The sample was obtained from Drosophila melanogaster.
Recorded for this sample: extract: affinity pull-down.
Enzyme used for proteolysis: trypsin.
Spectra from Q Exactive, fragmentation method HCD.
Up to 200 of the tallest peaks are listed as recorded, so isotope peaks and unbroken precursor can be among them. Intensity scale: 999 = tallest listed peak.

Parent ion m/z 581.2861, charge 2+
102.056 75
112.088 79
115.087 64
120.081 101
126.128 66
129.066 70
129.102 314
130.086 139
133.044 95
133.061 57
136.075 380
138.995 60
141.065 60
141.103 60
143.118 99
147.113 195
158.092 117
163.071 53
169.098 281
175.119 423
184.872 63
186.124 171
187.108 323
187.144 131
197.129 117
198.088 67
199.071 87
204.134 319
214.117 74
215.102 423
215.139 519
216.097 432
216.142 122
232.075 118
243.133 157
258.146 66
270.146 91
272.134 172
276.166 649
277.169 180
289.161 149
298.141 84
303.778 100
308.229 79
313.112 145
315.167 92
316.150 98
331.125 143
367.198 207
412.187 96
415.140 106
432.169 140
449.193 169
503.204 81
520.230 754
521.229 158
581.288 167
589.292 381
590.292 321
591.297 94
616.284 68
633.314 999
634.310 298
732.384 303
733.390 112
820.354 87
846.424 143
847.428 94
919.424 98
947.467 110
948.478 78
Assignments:
633.31,y5
520.23,y4
216.10,TN internal
175.12,y1
215.10,b2
187.11,a2
732.38,y6
272.13,y2-NH3
186.12,NV-CO internal
449.19,y3
581.29,precursor++
521.23,y4 M+1
289.16,y2
313.11,DTN-H2O internal
331.13,DTN internal
846.42,y7
432.17,y3-NH3
232.08,AC(cam) internal
158.09,y1-NH3
733.39,y6 M+1
947.47,y8
316.15,b3
412.19,b4-H2O
133.04,C(cam) immonium
847.43,y7 M+1
315.17,TNV internal
298.14,b3-H2O
503.20,y4-NH3
112.09,R-NH3 immonium
948.48,y8 M+1
214.12,NV internal
616.28,y5-NH3
198.09,TN-H2O internal
Putative peptide: VDTNVIAC(cam)NR
Match probability: 99%
Close rivals: -
Modifications: carbamidomethylation on C8
Error: -2.7 ppm
Intensity explained: 51%
Bonds covered: 8 of 9
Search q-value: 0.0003
Source protein: LD24646p (pch2, Q8SX76)
Organism: Drosophila melanogaster
Order not shown by the fragments: V1-D2